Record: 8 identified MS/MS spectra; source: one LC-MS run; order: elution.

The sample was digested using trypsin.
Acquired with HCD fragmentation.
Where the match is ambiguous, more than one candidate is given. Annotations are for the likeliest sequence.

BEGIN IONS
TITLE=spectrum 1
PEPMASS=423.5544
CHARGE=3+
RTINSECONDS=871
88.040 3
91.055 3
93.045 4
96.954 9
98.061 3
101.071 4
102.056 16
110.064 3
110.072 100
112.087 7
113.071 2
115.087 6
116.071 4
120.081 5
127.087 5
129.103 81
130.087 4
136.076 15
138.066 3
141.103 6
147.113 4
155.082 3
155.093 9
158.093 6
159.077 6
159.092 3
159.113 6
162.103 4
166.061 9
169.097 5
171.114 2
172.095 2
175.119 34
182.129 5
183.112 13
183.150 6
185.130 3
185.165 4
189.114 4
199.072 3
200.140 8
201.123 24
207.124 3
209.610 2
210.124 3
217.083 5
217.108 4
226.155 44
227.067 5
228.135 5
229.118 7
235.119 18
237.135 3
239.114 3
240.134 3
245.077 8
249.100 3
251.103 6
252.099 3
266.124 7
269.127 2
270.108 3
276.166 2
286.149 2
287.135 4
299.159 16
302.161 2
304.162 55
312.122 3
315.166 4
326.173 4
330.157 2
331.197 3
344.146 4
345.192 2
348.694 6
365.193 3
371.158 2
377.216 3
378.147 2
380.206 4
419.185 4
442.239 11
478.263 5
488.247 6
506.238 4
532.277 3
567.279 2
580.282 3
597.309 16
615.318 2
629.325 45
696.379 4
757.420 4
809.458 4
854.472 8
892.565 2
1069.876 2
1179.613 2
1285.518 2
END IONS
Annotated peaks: y2 at 304.162 | y5 at 629.325 | y1 at 175.119 | a2 at 201.123 | immonium E at 102.056 | y7 at 854.472 | immonium R-17 at 112.087 | b2 at 229.118 | y1-17 at 158.093 | y6 at 757.420 | PID internal at 326.173 | y5^2 at 315.166 | b3 at 344.146 | y2-17 at 287.135 | y3 at 419.185 | immonium D at 88.040 | y4 at 532.277 | y2-18 at 286.149
Possible peptides:
  VEDAPKPIDER - 99%
Observed mass: 1267.641 Da

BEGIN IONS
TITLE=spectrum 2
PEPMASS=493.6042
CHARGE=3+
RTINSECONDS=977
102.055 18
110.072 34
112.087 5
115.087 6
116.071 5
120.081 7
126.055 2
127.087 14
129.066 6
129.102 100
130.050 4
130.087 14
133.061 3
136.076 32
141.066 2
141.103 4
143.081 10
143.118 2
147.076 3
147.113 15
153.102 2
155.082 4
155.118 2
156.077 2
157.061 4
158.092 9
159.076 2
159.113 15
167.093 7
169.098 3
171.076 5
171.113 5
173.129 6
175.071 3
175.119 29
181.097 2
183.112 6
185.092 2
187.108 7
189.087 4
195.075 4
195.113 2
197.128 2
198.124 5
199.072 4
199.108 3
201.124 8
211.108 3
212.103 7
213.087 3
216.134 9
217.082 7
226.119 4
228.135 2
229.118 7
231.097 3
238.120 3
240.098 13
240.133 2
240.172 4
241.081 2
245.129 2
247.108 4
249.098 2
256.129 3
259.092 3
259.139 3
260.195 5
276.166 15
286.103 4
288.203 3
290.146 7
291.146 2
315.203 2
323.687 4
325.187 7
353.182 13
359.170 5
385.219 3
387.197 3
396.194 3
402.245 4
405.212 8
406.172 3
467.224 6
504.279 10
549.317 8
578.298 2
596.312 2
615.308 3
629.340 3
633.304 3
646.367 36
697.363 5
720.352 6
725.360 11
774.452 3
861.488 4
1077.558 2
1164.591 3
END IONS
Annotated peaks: y5 at 646.367 | y1 at 175.119 | immonium E at 102.055 | b2 at 216.134 | y1-17 at 158.092 | y4 at 549.317 | immonium F at 120.081 | b2-18 at 198.124 | immonium R-17 at 112.087 | y5^2 at 323.687 | y3 at 402.245 | y7 at 861.488 | y10 at 1164.591 | y5-17 at 629.340 | y2 at 288.203 | b2-17 at 199.108 | y3-17 at 385.219 | b3 at 315.203 | b10 at 1077.558
Possible peptides:
  KSVSSESKPFNLR - 95%
Observed mass: 1477.791 Da

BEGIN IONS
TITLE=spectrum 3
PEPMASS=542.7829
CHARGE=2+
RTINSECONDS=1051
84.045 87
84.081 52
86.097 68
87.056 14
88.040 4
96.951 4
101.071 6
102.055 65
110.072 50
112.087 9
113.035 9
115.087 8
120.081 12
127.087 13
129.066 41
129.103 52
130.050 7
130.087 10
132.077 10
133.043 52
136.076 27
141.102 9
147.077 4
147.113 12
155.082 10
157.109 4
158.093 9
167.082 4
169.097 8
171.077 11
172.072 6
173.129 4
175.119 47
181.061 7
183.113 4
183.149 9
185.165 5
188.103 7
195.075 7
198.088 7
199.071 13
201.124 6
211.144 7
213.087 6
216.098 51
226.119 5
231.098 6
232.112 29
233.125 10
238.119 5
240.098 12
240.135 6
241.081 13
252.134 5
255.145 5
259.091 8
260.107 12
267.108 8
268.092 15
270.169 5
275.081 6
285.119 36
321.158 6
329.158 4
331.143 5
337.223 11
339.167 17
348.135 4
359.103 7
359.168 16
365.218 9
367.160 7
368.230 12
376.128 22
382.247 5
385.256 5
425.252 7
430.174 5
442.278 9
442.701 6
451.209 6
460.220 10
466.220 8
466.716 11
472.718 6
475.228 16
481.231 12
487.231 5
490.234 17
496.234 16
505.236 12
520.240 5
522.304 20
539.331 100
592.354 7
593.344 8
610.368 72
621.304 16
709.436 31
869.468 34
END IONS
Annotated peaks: y5 at 539.331 | y6 at 610.368 | immonium L/I at 86.097 | immonium C(cam) at 133.043 | b2 at 216.098 | y1 at 175.119 | y8 at 869.468 | y7 at 709.436 | b3 at 376.128 | y5-17 at 522.304 | immonium N at 87.056 | b2-17 at 199.071 | y3-17 at 368.230 | y1-17 at 158.093 | y4 at 442.278 | PGPI internal at 365.218 | immonium R-17 at 112.087 | y6-17 at 593.344 | a2 at 188.103 | b3-17 at 359.103 | y4-17 at 425.252 | b2-18 at 198.088 | APG internal at 226.119 | C[Carbamidomethyl]VA internal at 331.143 | PGP internal at 252.134 | y3 at 385.256 | y5^2 at 270.169 | a3 at 348.135 | y1-18 at 157.109
Possible peptides:
  TNC[Carbamidomethyl]VAPGPIR - 99%
Observed mass: 1083.551 Da

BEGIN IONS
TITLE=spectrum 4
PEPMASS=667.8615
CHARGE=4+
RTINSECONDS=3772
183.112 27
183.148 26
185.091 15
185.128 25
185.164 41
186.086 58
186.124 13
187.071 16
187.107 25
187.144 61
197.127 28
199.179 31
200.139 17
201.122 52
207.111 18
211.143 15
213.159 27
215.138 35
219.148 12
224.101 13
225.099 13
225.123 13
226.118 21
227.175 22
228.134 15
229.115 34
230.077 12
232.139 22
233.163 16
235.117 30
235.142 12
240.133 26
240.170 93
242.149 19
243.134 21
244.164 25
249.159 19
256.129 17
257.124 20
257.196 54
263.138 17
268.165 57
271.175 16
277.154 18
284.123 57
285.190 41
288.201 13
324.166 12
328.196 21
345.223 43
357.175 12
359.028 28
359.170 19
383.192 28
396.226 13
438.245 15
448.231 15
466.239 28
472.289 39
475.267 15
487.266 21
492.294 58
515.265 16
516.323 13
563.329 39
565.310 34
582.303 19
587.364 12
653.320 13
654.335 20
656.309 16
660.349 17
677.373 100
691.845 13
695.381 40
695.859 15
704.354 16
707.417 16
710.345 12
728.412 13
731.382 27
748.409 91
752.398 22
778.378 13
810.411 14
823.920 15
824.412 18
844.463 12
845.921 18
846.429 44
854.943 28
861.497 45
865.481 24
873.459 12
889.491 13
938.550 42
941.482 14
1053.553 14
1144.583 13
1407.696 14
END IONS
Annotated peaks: y6 at 677.373 | y7 at 748.409 | y4 at 492.294 | y8 at 861.497 | b16-17^2 at 846.429 | y3 at 345.223 | y5 at 563.329 | b6 at 565.310 | b16^2 at 854.943 | b5 at 466.239 | y7-17 at 731.382 | y3-17 at 328.196 | ANA internal at 257.124 | b3 at 242.149 | b16-18^2 at 845.921 | y6-17 at 660.349 | y2-17 at 271.175 | b5-18 at 448.231 | y4-17 at 475.267 | a5 at 438.245 | b20^2 at 1053.553 | y2 at 288.201 | y8-17 at 844.463 | ATPS internal at 357.175 | VSH internal at 324.166
Possible peptides:
  AAVSHVQQVFRATPSEVLANAFGLR - 90%
Observed mass: 2667.417 Da

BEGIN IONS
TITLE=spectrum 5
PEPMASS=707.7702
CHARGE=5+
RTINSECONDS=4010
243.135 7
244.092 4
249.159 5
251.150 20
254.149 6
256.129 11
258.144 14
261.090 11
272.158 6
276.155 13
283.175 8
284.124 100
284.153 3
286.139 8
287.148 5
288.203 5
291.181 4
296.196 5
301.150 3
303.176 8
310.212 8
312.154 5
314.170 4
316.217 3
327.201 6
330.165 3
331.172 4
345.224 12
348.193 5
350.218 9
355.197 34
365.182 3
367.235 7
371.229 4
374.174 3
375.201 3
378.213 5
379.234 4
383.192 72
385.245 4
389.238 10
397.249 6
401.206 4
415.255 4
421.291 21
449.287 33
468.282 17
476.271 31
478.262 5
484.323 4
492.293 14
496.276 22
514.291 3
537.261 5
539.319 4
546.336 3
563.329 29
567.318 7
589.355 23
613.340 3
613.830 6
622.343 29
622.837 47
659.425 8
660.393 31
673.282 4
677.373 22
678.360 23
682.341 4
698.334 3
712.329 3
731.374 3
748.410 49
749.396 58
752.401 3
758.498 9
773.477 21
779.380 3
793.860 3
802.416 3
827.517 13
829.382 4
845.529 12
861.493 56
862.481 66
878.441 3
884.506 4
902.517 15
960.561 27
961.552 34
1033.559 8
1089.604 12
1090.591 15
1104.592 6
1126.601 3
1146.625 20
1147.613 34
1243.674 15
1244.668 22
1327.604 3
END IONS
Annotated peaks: b4 at 449.287 | y4 at 476.271 | y6 at 660.393 | y5 at 589.355 | a4 at 421.291 | y7 at 773.477 | y8 at 902.517 | y2-18 at 258.144 | b8-18 at 827.517 | y2 at 276.155 | b8 at 845.529 | y3 at 389.238 | b7 at 758.498 | b6 at 659.425 | y9 at 1033.559 | y10 at 1104.592 | y3-18 at 371.229 | y8-18 at 884.506 | b5 at 546.336 | b24^3 at 878.441
Possible peptides:
  VVLHPIVSPPSEFDHEKGDALYAMELALSLEK - 90%
Observed mass: 3533.815 Da

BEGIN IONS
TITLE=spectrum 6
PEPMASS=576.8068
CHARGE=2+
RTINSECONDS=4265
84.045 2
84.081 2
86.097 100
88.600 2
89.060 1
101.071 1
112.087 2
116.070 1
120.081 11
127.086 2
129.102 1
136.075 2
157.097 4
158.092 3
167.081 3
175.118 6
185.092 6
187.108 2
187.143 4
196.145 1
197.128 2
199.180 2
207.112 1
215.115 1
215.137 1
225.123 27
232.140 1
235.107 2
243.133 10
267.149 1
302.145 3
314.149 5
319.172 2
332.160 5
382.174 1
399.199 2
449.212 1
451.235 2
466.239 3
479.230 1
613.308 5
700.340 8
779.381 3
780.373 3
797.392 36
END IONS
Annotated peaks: immonium L/I at 86.097 | y7 at 797.392 | b2-18 at 225.123 | immonium F at 120.081 | b2 at 243.133 | y6 at 700.340 | PS internal at 185.092 | y1 at 175.118 | y5 at 613.308 | PSF-18 internal at 314.149 | PSF internal at 332.160 | PS-28 internal at 157.097 | y4 at 466.239 | PS-18 internal at 167.081 | y7-17 at 780.373 | y1-17 at 158.092 | y7-18 at 779.381 | y3-17 at 302.145 | y3 at 319.172 | immonium R-17 at 112.087 | SF internal at 235.107 | y7^2 at 399.199 | y4-17 at 449.212 | a2 at 215.137 | y2-17 at 215.115 | PSFF internal at 479.230 | y2 at 232.140 | SF-28 internal at 207.112 | SFF internal at 382.174
Possible peptides:
  [Acetyl]-SLIPSFFSGR - 99%
Observed mass: 1151.599 Da

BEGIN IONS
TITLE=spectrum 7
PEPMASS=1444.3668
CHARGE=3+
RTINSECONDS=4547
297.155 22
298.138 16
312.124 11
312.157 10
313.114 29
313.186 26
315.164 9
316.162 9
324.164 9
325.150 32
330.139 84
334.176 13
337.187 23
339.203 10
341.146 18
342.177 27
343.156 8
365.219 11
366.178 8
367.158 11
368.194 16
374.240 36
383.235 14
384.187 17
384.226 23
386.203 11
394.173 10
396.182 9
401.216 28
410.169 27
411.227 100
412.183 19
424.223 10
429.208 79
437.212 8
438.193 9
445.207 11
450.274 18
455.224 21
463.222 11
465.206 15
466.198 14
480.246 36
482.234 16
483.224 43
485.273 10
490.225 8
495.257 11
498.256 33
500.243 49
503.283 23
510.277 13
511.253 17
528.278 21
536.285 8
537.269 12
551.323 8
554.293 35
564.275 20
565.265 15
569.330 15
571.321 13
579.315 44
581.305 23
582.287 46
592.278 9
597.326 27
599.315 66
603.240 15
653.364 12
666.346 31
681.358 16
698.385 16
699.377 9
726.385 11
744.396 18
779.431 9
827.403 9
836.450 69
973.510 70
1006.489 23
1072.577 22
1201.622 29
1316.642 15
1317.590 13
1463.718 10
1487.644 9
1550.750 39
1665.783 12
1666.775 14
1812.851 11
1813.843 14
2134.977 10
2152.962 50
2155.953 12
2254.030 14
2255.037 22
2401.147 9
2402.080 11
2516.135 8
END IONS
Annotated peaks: PALE internal at 411.227 | SQN internal at 330.139 | VSQN internal at 429.208 | y9 at 973.510 | y8 at 836.450 | b6 at 599.315 | b5 at 500.243 | b6-17 at 582.287 | b5-17 at 483.224 | y14 at 1550.750 | y4 at 374.240 | PALES internal at 498.256 | y6 at 666.346 | y11 at 1201.622 | QNV internal at 342.177 | PALESV internal at 597.326 | FFD internal at 410.169 | NVV internal at 313.186 | b6-18 at 581.305 | y5 at 503.283 | y20 13C at 2255.037 | VSQ-18 internal at 297.155 | y10 at 1072.577 | y10-17^2 at 528.278 | PNE internal at 341.146 | b7-17 at 681.358 | b7 at 698.385 | b4-18 at 368.194 | b5-18 at 482.234 | y12 at 1316.642 | PNEFD internal at 603.240 | y15 13C at 1666.775 | y20 at 2254.030 | y16 13C at 1813.843 | SVF internal at 334.176 | a6 at 571.321 | y15 at 1665.783 | ESVF internal at 463.222 | y16 at 1812.851 | b4 at 386.203 | y13 at 1463.718 | y5-18 at 485.273 | y19-18 at 2134.977 | y7 at 779.431 | VSQ internal at 315.164 | EVH internal at 366.178
Possible peptides:
  AVSQNVVPALESVFFDLNFTPNEFDSFDEVHGLYEGGIK - 99%
Observed mass: 4330.079 Da

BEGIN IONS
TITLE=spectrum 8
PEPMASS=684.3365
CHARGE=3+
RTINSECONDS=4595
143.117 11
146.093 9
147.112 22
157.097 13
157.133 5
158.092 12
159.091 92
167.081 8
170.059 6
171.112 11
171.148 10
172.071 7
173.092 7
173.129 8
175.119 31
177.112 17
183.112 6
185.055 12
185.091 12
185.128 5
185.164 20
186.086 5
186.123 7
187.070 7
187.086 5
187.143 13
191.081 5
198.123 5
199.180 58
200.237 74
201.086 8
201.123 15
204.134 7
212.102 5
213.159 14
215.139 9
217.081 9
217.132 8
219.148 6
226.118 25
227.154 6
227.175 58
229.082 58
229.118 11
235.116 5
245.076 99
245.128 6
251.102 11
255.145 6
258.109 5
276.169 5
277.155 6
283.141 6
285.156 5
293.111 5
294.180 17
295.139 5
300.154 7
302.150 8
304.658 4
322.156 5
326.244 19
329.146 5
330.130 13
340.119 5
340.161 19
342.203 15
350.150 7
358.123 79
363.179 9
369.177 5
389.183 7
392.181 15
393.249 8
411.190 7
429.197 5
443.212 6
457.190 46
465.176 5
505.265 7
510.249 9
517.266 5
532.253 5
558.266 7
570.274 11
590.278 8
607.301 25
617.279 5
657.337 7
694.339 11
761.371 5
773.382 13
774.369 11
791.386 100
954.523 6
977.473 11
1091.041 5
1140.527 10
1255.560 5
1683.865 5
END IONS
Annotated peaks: y7 at 791.386 | immonium W at 159.091 | b3 at 358.123 | b2 at 229.082 | b4 at 457.190 | y1 at 175.119 | y5 at 607.301 | VIL internal at 326.244 | EVI internal at 342.203 | LDY internal at 392.181 | a3 at 330.130 | y7-18 at 773.382 | y1-17 at 158.092 | y8 at 977.473 | y6 at 694.339 | b5 at 570.274 | y9 at 1140.527 | y3 at 363.179 | y4 at 510.249 | y5-17 at 590.278 | PFG internal at 302.150 | a2 at 201.086 | LLDY internal at 505.265 | SPFG internal at 389.183 | y10 at 1255.560 | a4 at 429.197 | DYW internal at 465.176 | PSPFGM internal at 617.279
Possible peptides:
  [Acetyl]-ADEVILLDYWPSPFGMR - 99%
Observed mass: 2049.988 Da